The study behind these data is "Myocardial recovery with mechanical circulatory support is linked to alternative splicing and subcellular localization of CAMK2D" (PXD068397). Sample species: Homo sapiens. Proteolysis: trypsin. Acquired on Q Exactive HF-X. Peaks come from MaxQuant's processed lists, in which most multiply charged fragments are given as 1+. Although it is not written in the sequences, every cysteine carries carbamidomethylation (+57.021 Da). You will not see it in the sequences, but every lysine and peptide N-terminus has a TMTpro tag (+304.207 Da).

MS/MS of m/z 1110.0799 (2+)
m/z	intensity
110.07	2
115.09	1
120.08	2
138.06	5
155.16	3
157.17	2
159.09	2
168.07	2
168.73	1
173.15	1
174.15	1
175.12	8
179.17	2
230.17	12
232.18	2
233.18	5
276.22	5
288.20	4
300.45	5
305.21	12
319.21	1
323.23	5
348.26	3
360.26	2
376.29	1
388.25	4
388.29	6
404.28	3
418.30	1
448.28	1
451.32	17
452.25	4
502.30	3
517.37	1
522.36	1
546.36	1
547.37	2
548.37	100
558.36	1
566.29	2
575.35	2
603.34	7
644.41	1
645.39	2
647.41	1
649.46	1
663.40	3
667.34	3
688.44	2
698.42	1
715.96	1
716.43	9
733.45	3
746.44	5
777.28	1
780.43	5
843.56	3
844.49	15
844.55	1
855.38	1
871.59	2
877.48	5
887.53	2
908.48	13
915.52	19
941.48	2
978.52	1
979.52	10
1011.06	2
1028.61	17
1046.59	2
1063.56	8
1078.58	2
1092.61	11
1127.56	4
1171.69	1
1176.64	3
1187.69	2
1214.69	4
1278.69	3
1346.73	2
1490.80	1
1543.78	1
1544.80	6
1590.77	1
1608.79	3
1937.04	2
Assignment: M[Oxidation]NTLQAIWMM[Oxidation]DPK - 60%; else M[Oxidation]NTLQAIWM[Oxidation]MDPK - 40%
The doubt is over which residue is modified.
Species: Homo sapiens; Observed mass: 2218.145 Da
Assignments (best match): W immonium at 159.09 | tag ion at 305.21 | y1 at 451.32 | b1 at 452.25 | b2-CH4SO at 502.30 | y2 at 548.37 | b2 at 566.29 | b3-CH4SO at 603.34 | y3-H2O at 645.39 | y3 at 663.40 | b3 at 667.34 | b4-CH4SO at 716.43 | y4-CH4SO at 746.44 | b4 at 780.43 | b5-CH4SO at 844.49 | y5-CH4SO at 877.48 | b5 at 908.48 | b6-CH4SO at 915.52 | y5 at 941.48 | b6 at 979.52 | b7-CH4SO at 1028.61 | y6-CH4SO at 1063.56 | b7 at 1092.61 | y6 at 1127.56 | y7-CH4SO at 1176.64 | b8-CH4SO at 1214.69 | b8 at 1278.69